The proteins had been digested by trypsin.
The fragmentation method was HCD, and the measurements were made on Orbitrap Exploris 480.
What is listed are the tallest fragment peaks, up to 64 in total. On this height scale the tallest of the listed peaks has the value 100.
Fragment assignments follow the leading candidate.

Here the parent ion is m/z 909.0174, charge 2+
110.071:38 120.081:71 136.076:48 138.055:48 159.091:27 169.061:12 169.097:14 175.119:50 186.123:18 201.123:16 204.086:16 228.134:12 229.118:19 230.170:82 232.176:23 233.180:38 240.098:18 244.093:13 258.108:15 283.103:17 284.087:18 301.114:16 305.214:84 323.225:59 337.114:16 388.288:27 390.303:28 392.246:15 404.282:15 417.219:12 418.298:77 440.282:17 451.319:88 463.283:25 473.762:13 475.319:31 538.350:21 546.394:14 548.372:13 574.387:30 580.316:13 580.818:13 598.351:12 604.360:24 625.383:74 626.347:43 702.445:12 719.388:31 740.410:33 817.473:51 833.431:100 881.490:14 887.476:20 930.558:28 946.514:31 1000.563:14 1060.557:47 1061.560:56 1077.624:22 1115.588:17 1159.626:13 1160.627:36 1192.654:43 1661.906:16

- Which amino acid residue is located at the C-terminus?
  Residue: lysine (K).

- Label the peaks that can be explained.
  451.319 -> y1 | 538.350 -> y2 | 625.383 -> y3 | 740.410 -> y4 | 887.476 -> y5 | 1000.563 -> y6 | 1115.588 -> y7 | 418.298 -> b1 | 475.319 -> b2 | 574.387 -> b3 | 702.445 -> b4 | 817.473 -> b5 | 930.558 -> b6 | 1077.624 -> b7 | 1192.654 -> b8 | 390.303 -> a1 | 546.394 -> a3 | 120.081 -> imm F | 305.214 -> cleaved tag

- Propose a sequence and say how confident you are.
  1. [+304.2071]-LGVQDLFN[+0.9840]SSK[+304.2071] (0.99)

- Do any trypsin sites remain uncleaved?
  Missed sites: 0.

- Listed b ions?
  b1, b2, b3, b4, b5, b6, b7 and b8.